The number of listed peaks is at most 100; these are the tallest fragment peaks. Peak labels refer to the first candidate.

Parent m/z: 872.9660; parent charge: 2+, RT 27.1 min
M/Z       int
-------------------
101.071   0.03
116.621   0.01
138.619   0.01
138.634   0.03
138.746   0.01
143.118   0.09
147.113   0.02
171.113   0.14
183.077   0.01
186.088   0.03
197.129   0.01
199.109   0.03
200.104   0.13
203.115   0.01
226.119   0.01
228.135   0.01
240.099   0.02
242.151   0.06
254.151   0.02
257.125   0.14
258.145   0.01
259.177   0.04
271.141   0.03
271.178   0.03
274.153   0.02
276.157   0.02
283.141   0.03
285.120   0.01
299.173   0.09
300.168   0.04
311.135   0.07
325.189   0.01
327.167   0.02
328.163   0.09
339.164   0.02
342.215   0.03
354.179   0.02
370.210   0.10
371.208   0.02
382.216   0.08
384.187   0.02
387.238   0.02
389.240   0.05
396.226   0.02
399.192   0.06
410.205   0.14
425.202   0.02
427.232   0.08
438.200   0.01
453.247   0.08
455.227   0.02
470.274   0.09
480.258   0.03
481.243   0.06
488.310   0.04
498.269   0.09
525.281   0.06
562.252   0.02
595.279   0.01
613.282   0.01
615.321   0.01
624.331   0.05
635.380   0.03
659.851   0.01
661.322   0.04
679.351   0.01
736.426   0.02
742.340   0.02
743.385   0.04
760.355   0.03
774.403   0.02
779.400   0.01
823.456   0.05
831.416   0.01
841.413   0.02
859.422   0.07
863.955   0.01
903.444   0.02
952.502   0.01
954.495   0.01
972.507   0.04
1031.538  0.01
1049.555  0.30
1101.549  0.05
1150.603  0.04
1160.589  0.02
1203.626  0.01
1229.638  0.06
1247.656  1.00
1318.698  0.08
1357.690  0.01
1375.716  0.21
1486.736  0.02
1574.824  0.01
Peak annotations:
- y1, 147.113
- y2, 276.157
- y3, 389.240
- y4, 488.310
- y5, 635.380
- y6, 736.426
- y7, 823.456
- y8, 952.502
- y9, 1049.555
- y9^2, 525.281
- y10, 1150.603
- y11, 1247.656
- y11^2, 624.331
- y12, 1318.698
- y12^2, 659.851
- y13, 1375.716
- y15, 1574.824
- b2, 171.113
- b3, 242.151
- b4, 370.210
- b5, 427.232
- b6, 498.269
- y2-H2O, 258.145
- y9-H2O, 1031.538
- y11-H2O, 1229.638
- y11-H2O^2, 615.321
- y14-NH3, 1486.736
- y14-H2O^2, 743.385
- y15-NH3^2, 779.400
- b5-NH3, 410.205
- b6-H2O, 480.258
- b6-NH3, 481.243
- a2, 143.118
- a4, 342.215
- a6, 470.274
- parent-H2O^2, 863.955
- internal QG, 186.088
- internal PT, 199.109
- internal AQ, 200.104
- internal GAP, 226.119
- internal AQG, 257.125
- internal VAQ, 299.173
- internal GAPT, 327.167
- internal AQGA, 328.163
- internal QGAP, 354.179
- internal PTPE, 425.202
- internal PESTF, 562.252
- internal PTPEST, 613.282
- internal PESTFV, 661.322
- imm Q, 101.071
Leading candidate: AVAQGAPTPESTFVLEK (confidence 99%)
Mods: none
Share of listed intensity explained: 77%
Cleavages seen: 15 of 16
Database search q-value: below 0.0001
Source protein: inorganic diphosphatase (ppaC, Q72BJ9)
Residues: 35-51
Neutral mass: 1743.917 Da
Order taken from the database: A1-V2

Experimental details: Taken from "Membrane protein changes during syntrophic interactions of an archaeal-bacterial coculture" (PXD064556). Species in the dataset: Nitratidesulfovibrio vulgaris str. Hildenborough and Methanococcus maripaludis S2. Digested with trypsin. Measured on Orbitrap Exploris 480 (HCD).